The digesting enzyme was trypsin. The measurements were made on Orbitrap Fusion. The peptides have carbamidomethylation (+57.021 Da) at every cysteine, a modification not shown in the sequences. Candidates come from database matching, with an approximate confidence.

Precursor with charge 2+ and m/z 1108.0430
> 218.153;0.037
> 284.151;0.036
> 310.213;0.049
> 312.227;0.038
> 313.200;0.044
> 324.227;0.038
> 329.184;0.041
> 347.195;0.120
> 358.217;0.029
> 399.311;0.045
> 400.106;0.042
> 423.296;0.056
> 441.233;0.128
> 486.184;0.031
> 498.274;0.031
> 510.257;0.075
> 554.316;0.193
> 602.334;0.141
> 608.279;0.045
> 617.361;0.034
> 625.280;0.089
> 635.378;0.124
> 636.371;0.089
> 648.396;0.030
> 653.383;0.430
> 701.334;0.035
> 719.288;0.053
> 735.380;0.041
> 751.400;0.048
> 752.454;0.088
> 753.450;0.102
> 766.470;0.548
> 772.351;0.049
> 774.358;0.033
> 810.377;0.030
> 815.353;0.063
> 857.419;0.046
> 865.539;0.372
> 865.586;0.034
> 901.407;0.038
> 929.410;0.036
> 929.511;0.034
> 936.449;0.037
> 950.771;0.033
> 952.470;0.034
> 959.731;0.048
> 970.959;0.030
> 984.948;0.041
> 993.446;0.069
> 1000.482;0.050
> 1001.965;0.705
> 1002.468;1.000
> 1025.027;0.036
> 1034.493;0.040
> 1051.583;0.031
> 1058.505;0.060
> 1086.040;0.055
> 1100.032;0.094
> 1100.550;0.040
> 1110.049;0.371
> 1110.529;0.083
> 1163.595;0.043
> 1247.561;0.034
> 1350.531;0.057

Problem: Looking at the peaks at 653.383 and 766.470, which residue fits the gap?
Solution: The residue mass of leucine or isoleucine (L/I) is 113.084, which matches the gap of 113.087.

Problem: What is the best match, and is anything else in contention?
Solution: VLPITEIVSDNDFFDYEAK, high, 99%

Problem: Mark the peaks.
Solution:
218.153	y2
310.213	b3
324.227	LPI internal
329.184	y3-18
347.195	y3
423.296	b4
441.233	PITE internal
510.257	y4
554.316	PITEI internal
625.280	y5
635.378	b6-18
653.383	b6
766.470	b7
772.351	y6
865.539	b8
901.407	y7-18
993.446	y17-17^2
1001.965	y17^2
1002.468	y17^2+i
1058.505	y18^2
1350.531	y11

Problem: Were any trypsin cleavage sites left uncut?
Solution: There are none.

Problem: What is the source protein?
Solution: D-alanine--D-alanine ligase (ddl, A0A444VTY9, Flavobacterium anhuiense), residues 225 to 243.

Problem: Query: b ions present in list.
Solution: b3, b4, b6, b7 and b8.